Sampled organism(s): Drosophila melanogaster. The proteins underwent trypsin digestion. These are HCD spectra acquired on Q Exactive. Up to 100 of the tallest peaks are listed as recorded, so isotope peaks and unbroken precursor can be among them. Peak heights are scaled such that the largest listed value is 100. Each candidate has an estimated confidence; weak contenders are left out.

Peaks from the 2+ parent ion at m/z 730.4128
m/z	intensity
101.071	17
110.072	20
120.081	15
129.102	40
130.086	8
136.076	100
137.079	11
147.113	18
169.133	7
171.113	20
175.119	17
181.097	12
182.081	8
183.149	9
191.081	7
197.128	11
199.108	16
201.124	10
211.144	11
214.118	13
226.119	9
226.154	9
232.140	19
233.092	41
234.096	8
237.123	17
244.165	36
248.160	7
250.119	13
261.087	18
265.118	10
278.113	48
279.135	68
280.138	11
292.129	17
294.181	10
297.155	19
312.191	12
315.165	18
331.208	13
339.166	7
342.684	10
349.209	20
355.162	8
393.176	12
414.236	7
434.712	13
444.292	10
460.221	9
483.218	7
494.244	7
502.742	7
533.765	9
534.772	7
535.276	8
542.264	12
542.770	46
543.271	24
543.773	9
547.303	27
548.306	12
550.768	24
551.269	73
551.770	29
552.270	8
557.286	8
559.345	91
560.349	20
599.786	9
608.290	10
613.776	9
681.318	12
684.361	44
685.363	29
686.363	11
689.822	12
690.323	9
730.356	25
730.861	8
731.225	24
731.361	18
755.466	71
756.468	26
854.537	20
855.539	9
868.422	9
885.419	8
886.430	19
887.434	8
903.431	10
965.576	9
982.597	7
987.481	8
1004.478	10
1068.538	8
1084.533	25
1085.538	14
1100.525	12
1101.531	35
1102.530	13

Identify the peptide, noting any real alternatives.
GGVTYQVPVPITTK (firm, 99%)

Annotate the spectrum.
  147.113 y1 +K
  248.160 y2 +T
  349.209 y3 +T
  559.345 y5 +PI
  755.466 y7 +PV
  854.537 y8 +V
  982.597 y9 +Q
  214.118 b3 +GGV
  315.165 b4 +T
  129.102 y1-H2O
  130.086 y1-NH3
  965.576 y9-NH3
  297.155 b4-H2O
  460.221 b5-H2O
  294.181 int(PVP)
  312.191 int(PIT)
  393.176 int(TYQ)
  101.071 Imm-Q
  136.076 Imm-Y
  137.079 Imm-Y 13C
  560.349 y5 13C
  756.468 y7 13C
  855.539 y8 13C

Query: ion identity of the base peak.
m/z: 136.076 | Ion: Imm-Y | Description: the immonium ion of tyrosine

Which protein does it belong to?
Small ribosomal subunit protein uS7m (mRpS7, Q9VKX4), residues 141 to 154.

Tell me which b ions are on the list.
b3 and b4.